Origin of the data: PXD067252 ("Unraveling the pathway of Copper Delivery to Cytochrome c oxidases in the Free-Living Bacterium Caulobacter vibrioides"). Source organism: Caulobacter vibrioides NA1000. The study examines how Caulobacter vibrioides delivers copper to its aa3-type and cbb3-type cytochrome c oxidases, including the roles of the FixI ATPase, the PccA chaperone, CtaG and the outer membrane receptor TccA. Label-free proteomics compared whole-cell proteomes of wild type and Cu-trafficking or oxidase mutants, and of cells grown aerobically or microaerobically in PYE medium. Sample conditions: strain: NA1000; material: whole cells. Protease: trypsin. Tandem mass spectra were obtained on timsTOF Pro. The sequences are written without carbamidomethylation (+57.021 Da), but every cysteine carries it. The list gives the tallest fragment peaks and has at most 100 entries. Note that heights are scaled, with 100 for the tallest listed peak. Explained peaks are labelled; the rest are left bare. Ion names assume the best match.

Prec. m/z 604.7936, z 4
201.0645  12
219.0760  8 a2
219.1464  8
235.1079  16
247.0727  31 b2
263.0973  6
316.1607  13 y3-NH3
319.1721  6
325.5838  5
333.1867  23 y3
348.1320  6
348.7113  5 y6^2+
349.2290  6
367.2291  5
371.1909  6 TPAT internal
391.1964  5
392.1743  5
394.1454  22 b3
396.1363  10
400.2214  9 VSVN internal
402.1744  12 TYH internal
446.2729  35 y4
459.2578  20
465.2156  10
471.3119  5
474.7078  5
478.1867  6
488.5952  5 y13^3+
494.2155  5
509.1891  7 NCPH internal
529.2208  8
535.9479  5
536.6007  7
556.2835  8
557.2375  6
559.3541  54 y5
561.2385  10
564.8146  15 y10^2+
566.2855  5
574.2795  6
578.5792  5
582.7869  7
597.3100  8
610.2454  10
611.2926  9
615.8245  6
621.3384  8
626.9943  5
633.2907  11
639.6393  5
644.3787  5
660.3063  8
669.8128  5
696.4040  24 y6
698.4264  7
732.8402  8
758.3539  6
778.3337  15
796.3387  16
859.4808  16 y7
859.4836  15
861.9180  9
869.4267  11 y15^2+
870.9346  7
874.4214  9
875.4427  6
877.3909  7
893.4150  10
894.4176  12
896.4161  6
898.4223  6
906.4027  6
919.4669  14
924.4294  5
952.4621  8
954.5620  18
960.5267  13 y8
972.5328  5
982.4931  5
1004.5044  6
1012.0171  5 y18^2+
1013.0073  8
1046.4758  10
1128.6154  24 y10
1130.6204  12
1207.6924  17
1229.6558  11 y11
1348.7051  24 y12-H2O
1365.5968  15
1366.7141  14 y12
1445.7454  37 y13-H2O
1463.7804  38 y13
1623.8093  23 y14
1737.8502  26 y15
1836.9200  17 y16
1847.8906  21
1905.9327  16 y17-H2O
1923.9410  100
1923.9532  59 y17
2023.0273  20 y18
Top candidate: MDFVSVNCPHTPATYHLLSAR
How sure: 99%
Mods: only the fixed ones
Elemental formula: C106H162N30O31S2
Error: -0.4 ppm
Share of listed intensity explained: 48%
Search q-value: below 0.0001
Source protein: Gluconate 2-dehydrogenase/glyoxylate reductase/hydroxypyruvate reductase (CCNA_03838, A0A0H3CE75)
Position in protein: 207-227
Species: Caulobacter vibrioides
Measured neutral mass: 2415.145 Da
Stretches of unproven order: M1-D2, P12-A13, S19-R21